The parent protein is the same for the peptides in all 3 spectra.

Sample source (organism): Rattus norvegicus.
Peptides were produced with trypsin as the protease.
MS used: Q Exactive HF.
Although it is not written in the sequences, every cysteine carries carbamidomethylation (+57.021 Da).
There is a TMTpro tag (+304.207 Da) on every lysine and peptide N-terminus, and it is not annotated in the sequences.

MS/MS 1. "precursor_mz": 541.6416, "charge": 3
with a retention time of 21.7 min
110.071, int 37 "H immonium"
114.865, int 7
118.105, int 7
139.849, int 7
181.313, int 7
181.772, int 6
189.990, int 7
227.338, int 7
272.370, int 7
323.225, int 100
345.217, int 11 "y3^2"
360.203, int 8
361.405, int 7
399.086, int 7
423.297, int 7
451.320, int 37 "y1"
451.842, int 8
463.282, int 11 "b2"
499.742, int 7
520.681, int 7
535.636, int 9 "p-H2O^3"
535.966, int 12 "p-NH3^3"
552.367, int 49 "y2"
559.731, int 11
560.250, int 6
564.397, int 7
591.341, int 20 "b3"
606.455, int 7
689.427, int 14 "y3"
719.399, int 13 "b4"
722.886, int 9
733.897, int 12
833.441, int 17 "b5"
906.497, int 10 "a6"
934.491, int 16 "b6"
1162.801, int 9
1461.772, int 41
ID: TGQQNTHTK [very high]

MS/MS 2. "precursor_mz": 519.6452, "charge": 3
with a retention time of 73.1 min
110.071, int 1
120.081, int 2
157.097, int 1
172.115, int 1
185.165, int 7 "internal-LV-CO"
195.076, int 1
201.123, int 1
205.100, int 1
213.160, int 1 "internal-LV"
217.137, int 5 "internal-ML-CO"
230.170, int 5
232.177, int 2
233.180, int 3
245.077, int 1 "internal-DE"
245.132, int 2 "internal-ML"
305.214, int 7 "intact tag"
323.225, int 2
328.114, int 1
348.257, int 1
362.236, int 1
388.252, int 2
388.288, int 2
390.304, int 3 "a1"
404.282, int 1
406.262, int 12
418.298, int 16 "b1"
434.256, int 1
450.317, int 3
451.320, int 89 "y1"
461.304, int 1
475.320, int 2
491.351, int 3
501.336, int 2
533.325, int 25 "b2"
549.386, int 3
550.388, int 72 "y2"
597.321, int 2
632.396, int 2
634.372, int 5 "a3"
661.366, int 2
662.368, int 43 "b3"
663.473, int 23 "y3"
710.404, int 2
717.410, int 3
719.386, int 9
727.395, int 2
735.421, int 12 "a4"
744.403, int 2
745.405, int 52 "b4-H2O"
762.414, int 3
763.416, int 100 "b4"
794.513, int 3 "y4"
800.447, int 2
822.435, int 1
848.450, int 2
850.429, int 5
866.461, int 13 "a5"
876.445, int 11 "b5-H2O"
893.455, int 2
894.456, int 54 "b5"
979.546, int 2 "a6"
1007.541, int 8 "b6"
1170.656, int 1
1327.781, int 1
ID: LDETMLVK [very high]

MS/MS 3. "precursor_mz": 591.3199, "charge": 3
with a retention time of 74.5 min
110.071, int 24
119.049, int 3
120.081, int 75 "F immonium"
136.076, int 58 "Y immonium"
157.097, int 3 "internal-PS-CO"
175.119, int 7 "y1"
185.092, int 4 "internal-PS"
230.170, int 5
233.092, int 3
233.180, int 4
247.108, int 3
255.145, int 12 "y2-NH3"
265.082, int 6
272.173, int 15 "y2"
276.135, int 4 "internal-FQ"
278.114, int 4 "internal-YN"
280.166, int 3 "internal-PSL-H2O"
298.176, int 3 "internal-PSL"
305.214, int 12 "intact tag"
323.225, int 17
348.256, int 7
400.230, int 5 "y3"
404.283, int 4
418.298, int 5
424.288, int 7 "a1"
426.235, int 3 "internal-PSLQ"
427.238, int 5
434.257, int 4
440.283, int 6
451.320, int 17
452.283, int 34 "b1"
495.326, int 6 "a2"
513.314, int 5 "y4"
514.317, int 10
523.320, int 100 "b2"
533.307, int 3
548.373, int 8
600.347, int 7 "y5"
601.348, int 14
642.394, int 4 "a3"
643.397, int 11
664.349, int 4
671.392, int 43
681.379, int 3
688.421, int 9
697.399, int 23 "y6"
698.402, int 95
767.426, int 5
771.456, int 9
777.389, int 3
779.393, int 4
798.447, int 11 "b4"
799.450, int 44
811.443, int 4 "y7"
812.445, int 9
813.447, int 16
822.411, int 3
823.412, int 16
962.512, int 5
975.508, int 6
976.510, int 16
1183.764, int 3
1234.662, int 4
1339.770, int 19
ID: FAFQYNPSLQPR [very high]

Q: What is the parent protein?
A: Neurofibromin (Nf1, P97526).